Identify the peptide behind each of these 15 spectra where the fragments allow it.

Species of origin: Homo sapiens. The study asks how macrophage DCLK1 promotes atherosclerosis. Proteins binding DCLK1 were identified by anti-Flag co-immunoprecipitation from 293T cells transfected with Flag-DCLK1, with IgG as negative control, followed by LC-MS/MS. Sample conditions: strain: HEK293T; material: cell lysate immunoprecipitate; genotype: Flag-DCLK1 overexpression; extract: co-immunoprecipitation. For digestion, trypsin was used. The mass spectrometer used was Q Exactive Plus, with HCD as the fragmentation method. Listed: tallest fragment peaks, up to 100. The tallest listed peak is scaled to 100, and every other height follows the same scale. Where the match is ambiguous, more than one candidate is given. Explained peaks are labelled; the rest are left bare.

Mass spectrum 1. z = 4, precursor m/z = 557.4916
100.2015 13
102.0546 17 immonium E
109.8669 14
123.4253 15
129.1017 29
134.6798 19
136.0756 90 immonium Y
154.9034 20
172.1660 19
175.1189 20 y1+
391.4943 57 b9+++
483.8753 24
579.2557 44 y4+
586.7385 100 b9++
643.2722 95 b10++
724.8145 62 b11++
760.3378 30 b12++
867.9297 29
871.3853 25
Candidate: HQHMHDRDDLYAEQM(ox)ER
Confidence in the match: 0.90
Modifications: oxidation on M15 | Calculated monoisotopic mass: 2225.9331 Da

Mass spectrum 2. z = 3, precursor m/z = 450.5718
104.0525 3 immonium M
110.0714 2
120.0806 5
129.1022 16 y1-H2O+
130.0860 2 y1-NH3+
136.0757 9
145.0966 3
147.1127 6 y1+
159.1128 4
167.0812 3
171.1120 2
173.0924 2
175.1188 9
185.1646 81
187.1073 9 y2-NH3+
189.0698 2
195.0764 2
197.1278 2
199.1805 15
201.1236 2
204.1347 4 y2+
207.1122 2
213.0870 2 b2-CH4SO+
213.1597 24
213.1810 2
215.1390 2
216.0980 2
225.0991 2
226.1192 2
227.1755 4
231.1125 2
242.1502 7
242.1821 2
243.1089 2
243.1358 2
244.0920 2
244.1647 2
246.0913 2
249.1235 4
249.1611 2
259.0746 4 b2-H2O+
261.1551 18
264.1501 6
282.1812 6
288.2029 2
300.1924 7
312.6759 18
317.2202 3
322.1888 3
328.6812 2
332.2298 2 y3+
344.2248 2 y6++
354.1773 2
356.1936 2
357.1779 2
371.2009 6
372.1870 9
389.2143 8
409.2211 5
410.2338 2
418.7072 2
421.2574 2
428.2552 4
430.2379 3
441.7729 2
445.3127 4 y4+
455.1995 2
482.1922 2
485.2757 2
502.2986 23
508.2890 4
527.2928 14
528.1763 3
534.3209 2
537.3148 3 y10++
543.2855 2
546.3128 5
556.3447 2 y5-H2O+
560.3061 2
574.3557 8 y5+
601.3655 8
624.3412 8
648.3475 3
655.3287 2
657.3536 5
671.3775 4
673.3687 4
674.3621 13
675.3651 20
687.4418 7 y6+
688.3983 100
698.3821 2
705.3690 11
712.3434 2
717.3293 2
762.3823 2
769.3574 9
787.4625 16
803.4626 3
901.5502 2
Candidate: EM(ox)TADVIELKGK
Confidence in the match: 0.90
Modifications: oxidation on M2 | Calculated monoisotopic mass: 1348.6908 Da

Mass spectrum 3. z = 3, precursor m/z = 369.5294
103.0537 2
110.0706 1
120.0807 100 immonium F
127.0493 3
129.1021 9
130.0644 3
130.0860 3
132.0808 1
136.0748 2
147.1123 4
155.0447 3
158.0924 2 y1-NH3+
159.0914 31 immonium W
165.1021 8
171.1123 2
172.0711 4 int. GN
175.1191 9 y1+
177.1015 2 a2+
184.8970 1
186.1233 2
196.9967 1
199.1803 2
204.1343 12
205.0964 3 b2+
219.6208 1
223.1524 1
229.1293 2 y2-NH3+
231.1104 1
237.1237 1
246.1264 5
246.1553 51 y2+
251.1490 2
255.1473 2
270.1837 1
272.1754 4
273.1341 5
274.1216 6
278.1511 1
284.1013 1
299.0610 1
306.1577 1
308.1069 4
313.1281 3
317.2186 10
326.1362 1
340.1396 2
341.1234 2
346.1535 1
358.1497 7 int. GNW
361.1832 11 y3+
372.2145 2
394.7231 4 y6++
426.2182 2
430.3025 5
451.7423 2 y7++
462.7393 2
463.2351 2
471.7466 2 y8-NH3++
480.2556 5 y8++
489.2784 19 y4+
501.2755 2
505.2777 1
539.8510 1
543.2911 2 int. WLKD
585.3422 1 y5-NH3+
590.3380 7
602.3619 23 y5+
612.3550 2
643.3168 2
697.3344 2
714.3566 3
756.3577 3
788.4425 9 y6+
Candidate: FGNWLKDAR
Confidence in the match: 0.99
Modifications: none | Calculated monoisotopic mass: 1105.5669 Da

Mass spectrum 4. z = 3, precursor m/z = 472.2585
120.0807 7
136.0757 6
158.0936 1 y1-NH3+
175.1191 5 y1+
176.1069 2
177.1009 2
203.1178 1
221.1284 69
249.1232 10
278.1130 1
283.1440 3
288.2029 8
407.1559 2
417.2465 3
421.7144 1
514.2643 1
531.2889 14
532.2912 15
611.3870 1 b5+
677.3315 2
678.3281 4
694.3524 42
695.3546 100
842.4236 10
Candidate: LRVLELNASDER
Confidence in the match: 0.60

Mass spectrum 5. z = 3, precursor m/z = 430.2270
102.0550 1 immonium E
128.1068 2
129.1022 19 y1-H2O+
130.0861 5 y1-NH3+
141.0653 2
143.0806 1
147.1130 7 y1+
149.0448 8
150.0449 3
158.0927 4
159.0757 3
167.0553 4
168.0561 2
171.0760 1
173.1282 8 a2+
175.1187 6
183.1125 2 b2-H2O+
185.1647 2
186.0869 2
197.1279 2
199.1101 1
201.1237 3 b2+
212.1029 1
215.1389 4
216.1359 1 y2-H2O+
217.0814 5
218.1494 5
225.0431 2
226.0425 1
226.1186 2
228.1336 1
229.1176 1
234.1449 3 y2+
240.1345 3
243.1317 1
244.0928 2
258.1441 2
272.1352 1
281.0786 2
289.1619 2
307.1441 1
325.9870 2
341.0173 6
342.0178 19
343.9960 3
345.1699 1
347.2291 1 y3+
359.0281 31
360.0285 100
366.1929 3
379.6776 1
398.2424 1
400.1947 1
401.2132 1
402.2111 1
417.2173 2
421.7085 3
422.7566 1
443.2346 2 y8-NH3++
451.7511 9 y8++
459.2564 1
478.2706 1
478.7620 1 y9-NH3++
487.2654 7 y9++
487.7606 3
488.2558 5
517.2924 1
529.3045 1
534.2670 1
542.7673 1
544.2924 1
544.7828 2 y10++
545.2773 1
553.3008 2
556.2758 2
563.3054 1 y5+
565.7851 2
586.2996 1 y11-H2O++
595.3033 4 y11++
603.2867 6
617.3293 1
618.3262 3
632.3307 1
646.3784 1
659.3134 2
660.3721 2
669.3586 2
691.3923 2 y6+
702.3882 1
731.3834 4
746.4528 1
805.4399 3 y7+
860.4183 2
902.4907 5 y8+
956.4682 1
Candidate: VTDAPNKSEISK
Confidence in the match: 0.90
Modifications: none | Calculated monoisotopic mass: 1287.6670 Da

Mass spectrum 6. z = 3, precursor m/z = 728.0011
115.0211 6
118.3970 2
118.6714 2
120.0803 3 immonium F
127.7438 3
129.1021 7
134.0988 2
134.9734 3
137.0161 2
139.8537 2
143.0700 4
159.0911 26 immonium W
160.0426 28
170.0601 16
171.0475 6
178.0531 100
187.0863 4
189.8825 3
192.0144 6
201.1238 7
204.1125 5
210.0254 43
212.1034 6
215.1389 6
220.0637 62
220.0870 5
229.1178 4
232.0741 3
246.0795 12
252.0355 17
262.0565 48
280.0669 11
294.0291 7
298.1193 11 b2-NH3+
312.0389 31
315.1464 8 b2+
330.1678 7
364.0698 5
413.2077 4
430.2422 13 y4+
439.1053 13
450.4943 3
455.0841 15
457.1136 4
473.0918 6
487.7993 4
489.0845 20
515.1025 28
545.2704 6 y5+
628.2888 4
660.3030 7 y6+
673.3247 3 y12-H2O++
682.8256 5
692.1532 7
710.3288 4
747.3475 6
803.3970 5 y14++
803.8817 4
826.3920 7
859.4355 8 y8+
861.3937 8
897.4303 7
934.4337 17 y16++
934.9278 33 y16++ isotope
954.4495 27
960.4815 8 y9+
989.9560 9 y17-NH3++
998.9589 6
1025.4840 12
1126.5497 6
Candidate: WQFDIEC(cam)DKTAKDDSAPR
Confidence in the match: 0.90
Modifications: carbamidomethylation on C7 | Calculated monoisotopic mass: 2180.9797 Da

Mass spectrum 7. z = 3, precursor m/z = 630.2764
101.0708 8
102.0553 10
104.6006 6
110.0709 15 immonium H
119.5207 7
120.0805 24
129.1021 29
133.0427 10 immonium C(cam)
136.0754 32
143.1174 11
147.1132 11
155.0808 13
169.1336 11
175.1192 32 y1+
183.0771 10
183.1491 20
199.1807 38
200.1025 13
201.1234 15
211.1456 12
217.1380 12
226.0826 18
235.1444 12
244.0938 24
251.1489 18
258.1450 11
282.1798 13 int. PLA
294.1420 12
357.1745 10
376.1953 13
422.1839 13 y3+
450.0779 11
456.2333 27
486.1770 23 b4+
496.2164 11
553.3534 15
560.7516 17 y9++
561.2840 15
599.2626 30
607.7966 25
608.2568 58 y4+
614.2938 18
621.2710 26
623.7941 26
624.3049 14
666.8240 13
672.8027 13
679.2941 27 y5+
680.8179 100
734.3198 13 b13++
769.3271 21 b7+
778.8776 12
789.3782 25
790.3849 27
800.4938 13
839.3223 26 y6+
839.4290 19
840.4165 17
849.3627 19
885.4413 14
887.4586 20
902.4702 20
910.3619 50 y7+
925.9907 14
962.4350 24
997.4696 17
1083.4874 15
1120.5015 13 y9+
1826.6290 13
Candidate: STHC(cam)PSVPLAC(cam)AWSC(cam)R
Confidence in the match: 0.90
Modifications: carbamidomethylation on C4, carbamidomethylation on C11 and carbamidomethylation on C15 | Calculated monoisotopic mass: 1887.8178 Da

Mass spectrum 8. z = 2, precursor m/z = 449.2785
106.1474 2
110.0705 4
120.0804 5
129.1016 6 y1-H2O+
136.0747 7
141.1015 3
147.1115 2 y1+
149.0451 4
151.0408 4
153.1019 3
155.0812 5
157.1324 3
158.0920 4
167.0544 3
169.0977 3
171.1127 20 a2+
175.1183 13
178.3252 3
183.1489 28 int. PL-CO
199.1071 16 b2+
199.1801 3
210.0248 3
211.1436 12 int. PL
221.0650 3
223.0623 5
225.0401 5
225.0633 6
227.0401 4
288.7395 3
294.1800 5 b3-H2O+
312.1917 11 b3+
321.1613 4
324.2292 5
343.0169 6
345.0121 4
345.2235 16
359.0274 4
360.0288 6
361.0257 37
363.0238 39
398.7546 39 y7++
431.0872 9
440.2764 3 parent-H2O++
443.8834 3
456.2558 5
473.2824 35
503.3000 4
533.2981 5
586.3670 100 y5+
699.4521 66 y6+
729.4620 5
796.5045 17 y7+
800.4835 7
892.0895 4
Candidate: TPLSRPVK
Confidence in the match: 0.90
Modifications: none | Calculated monoisotopic mass: 896.5444 Da

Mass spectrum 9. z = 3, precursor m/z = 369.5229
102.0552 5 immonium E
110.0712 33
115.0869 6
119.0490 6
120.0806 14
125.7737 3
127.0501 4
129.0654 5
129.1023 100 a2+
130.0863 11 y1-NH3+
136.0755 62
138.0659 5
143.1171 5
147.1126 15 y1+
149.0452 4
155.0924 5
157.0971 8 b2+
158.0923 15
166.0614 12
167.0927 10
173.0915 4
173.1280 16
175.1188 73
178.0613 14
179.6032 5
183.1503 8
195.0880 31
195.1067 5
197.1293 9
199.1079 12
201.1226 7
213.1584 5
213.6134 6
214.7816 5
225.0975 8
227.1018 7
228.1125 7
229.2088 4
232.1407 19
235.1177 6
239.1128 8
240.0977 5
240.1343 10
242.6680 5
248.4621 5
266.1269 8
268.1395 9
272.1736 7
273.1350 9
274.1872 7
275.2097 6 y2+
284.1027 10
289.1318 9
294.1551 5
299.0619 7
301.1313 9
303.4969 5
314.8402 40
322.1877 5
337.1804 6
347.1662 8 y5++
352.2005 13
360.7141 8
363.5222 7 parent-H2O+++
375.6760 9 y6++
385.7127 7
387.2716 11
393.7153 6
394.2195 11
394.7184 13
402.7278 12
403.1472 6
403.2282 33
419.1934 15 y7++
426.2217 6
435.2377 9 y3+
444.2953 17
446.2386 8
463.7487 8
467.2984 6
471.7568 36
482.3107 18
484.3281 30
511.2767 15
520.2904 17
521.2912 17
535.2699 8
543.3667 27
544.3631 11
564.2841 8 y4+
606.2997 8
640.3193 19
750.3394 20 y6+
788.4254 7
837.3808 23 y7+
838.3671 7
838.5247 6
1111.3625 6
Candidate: GVLSGEEC(cam)KK
Confidence in the match: 0.99
Modifications: carbamidomethylation on C8 | Calculated monoisotopic mass: 1105.5438 Da

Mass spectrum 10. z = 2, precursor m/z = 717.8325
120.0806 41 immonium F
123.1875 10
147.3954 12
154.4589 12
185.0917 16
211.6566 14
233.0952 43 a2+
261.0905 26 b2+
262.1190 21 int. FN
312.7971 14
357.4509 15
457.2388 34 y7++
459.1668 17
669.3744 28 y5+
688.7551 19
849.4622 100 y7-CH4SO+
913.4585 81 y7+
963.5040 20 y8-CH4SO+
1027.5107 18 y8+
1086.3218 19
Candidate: EMFNPM(ox)YALFR
Confidence in the match: 0.90
Modifications: oxidation on M6 | Calculated monoisotopic mass: 1433.6472 Da

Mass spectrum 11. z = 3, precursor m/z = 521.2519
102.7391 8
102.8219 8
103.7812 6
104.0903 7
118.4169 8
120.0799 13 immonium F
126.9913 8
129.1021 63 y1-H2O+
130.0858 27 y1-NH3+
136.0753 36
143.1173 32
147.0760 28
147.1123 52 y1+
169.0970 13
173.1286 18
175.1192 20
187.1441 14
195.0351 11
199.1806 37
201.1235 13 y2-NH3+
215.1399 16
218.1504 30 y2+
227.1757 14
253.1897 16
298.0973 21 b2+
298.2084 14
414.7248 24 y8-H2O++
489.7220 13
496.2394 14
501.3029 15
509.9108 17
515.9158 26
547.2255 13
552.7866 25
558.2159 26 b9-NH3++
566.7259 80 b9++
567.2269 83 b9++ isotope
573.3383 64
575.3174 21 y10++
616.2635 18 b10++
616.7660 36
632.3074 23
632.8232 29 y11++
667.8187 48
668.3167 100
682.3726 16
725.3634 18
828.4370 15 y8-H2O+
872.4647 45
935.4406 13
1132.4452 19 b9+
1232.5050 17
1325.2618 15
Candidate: C(cam)HDFRETADVIAK
Confidence in the match: 0.99
Modifications: carbamidomethylation on C1 | Calculated monoisotopic mass: 1560.7355 Da

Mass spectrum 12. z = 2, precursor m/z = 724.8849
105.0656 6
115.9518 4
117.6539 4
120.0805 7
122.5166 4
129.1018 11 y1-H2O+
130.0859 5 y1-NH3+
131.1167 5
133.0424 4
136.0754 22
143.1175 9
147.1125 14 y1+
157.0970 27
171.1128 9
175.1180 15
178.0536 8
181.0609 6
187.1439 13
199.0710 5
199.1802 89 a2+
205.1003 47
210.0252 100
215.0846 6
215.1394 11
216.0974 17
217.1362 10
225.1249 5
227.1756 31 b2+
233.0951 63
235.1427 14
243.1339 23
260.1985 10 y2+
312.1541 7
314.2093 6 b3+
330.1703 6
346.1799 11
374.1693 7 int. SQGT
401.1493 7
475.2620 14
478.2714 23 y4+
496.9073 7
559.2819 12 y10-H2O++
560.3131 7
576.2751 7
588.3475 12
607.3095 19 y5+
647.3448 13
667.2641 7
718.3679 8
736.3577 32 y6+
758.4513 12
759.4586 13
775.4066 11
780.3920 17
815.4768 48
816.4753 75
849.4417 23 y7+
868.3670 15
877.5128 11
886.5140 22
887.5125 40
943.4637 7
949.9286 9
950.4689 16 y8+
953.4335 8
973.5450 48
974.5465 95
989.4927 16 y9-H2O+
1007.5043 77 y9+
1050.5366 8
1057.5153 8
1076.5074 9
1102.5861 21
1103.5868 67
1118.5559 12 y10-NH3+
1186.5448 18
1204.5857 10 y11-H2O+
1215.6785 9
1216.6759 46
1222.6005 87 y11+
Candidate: LISQGTIEESMLK
Confidence in the match: 0.99
Modifications: none | Calculated monoisotopic mass: 1447.7592 Da

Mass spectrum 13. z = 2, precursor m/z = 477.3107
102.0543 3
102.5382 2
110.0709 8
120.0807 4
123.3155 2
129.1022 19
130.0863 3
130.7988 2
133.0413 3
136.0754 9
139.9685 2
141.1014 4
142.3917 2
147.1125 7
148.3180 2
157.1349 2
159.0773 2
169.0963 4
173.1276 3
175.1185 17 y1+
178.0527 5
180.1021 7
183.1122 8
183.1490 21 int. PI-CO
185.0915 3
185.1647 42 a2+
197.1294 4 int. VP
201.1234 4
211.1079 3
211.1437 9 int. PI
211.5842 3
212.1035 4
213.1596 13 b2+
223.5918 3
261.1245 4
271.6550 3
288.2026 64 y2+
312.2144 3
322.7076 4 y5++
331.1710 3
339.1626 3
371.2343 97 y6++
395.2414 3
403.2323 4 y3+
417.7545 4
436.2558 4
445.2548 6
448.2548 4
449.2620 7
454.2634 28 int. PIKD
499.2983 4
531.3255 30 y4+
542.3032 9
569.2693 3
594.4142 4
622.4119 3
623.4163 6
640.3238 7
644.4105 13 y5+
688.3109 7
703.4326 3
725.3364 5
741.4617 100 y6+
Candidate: IVPIKDIR
Confidence in the match: 0.99
Modifications: none | Calculated monoisotopic mass: 952.6070 Da

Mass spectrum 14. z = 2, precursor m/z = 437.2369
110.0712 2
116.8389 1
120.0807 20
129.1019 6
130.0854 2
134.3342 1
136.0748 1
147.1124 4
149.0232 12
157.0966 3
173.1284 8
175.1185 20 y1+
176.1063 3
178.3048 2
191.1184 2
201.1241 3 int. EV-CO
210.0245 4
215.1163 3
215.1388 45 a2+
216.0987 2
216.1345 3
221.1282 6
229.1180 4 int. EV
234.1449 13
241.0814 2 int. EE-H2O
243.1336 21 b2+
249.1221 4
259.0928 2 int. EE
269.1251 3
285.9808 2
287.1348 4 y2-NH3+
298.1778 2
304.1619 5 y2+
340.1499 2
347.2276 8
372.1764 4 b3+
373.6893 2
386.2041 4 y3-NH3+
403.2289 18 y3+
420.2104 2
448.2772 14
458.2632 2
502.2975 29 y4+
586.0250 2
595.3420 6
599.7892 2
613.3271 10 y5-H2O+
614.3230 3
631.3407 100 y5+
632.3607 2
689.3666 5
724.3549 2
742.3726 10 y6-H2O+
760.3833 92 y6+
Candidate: IEEVVER
Confidence in the match: 0.95
Modifications: none | Calculated monoisotopic mass: 872.4603 Da

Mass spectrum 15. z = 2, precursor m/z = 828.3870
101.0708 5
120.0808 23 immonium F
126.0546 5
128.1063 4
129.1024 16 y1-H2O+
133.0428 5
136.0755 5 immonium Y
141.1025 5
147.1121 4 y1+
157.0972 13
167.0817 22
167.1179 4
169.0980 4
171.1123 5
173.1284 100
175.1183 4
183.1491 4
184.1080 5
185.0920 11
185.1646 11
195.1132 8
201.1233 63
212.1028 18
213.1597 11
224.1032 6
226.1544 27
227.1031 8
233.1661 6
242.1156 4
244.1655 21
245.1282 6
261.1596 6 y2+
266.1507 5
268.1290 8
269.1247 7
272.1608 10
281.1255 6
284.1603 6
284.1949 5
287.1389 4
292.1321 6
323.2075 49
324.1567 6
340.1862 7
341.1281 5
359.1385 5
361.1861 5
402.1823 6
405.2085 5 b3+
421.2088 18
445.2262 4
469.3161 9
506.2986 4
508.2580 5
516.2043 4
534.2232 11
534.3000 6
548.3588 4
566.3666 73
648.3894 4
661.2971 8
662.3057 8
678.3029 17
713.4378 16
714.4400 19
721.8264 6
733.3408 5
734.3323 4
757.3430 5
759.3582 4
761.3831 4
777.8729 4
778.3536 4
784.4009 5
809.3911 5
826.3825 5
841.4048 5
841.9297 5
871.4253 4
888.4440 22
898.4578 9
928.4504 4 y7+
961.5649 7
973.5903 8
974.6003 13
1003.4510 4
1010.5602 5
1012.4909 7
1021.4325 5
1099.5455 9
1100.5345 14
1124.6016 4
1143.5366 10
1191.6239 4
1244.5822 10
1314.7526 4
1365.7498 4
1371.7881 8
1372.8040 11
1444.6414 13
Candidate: KEFGHEFDLYENK
Confidence in the match: 0.90
Modifications: none | Calculated monoisotopic mass: 1654.7627 Da